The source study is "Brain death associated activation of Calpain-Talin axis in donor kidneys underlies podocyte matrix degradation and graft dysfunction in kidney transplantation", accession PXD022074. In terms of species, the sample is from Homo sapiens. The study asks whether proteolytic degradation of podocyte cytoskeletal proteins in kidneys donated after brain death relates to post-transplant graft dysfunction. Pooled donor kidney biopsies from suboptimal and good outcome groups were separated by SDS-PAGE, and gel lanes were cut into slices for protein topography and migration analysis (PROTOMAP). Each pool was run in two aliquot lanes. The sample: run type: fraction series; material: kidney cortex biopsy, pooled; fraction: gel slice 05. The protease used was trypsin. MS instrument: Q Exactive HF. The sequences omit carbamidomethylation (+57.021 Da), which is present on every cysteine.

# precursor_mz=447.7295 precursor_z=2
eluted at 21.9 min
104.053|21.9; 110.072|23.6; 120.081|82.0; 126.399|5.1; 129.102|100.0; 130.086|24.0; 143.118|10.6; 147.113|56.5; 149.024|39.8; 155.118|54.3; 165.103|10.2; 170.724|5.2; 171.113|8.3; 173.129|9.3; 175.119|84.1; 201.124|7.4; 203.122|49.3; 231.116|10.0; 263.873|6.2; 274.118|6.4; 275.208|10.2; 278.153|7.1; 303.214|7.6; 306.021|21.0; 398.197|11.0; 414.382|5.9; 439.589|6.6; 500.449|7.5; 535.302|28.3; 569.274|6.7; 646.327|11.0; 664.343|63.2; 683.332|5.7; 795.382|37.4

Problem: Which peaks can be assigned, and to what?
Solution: 175.12 is y_1 +R; 303.21 is y_2 +K; 535.30 is y_4 +TM; 664.34 is y_5 +E; 795.38 is y_6 +M; 398.20 is y_6²⁺; 231.12 is b_2 +VM; 203.12 is a_2; 104.05 is Imm-M

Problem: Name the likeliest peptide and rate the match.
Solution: VMETMKR, very high